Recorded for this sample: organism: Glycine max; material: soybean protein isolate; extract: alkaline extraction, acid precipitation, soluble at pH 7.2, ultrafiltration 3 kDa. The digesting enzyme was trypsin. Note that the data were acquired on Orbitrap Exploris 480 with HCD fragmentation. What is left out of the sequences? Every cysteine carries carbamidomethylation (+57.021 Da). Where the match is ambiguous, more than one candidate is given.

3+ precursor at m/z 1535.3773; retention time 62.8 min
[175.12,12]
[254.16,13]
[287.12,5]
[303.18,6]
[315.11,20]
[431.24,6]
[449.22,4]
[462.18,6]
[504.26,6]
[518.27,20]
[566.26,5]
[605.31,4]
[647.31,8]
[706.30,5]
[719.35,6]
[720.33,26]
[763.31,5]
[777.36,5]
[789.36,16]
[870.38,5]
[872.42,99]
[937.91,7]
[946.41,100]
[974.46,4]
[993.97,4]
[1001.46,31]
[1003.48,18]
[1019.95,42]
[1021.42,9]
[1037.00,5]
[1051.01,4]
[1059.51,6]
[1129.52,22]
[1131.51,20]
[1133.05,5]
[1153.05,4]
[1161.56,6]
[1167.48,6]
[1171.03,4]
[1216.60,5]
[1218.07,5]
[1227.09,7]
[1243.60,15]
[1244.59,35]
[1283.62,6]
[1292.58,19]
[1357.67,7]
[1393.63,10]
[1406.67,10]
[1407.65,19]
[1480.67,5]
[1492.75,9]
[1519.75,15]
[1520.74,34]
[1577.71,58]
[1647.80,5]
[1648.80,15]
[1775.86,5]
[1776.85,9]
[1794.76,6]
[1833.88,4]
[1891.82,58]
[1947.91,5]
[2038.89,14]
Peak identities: y_16++ at 946.41; y_7 at 872.42; y_16 at 1891.82; y_13 at 1577.71; y_17++ at 1019.95; b_11 at 1244.59; b_13 at 1520.74; y_8 at 1001.46; b_6 at 720.33; y_9 at 1129.52; internal PGC at 315.11; b_10 at 1131.51; y_4 at 518.27; b_12 at 1407.65; y_10 at 1292.58; y_13++ at 789.36; b_14 at 1648.80; y_17 at 2038.89; b_2 at 254.16; y_1 at 175.12; y_11 at 1393.63; b_15 at 1776.85; a_13 at 1492.75; y_5 at 647.31; b_22++ at 1227.09; y_16-NH3++ at 937.91; y_15 at 1794.76; b_23++ at 1283.62; b_4 at 504.26; y_3 at 431.24; y_2 at 303.18; b_21++ at 1161.56; b_19++ at 1059.51; internal FPGC at 462.18; b_17 at 1947.91; b_10++ at 566.26; internal PSTYQE at 706.30; a_11 at 1216.60; b_7 at 777.36; y_12 at 1480.67; b_22-H2O++ at 1218.07; b_20++ at 1133.05; b_18-H2O++ at 993.97; b_21-NH3++ at 1153.05; b_16 at 1833.88; b_17++ at 974.46; b_5 at 605.31; b_19-NH3++ at 1051.01; internal IFGM at 449.22
ID: RPSYTN[+0.9840]GPQEIYIQQGNGIFGMIFPGCPSTYQEPQESQQR, very strong
PTMs: deamidation on N6
Elemental formula: C201H299N55O66S2
Calculated mass: 4603.1173 Da
Mass error: -1.6 ppm
Backbone bonds with an ion: 32 of 39
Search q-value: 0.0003
Protein: Glycinin G2 (GY2, P04405)
Protein positions: 78-117
Species: Glycine max
Order taken from the database: R1-P2, S3-Y4, P8-E10, G18-I19, G26-C27, P34-Q35